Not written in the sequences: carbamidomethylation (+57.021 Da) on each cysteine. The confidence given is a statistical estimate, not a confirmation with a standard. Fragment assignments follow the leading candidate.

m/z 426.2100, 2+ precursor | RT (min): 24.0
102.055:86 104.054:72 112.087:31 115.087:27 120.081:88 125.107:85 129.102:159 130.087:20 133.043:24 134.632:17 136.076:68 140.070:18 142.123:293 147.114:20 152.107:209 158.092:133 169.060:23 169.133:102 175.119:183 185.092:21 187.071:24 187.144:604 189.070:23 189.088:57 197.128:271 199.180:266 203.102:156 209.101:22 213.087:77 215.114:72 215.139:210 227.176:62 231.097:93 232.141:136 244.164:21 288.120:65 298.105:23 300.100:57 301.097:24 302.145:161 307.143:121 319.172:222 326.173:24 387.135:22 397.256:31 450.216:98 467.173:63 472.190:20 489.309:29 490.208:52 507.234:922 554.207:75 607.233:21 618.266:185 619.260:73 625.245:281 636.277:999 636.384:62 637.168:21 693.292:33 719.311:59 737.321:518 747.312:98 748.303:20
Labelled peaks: {"y1 +K": 147.114, "y2 +C": 307.143, "y3 +C": 467.173, "y4 +S": 554.207, "y5 +A": 625.245, "b2 +LL": 227.176, "y1-H2O": 129.102, "y1-NH3": 130.087, "y5-H2O": 607.233, "a2": 199.180, "Imm-C(cam)": 133.043}
Hits:
- LLASCCK: fairly confident, 90%
Modified residues: only the fixed ones | Elemental formula: C34H62N10O11S2 | Monoisotopic mass: 850.4041 Da | Precursor mass error: +1.6 ppm | Explained intensity: 14% | Bonds covered: 5 of 6 | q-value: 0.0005 | Source protein: Syntaxin-binding protein 3 (STXBP3, O00186) | Observed mass: 850.405 Da | Order not fixed by the main ion series: none
Probable co-eluting peptide: LTEGMSGR (2+), giving y1 175.119, b2 215.139, y2 232.141, y3 319.172, y4 450.216, y5 507.234, y6 636.277, y7 737.321

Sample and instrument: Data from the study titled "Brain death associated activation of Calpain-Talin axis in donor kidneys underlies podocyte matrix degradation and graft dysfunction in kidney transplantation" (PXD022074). Taxon: Homo sapiens. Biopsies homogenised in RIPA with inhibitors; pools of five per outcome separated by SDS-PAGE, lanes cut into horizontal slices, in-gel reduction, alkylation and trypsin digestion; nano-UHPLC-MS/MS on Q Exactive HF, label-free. Sample conditions: run type: fraction series; material: kidney cortex biopsy, pooled; fraction: gel slice 11. Protein digestion was performed with trypsin. The instrument used was Q Exactive HF.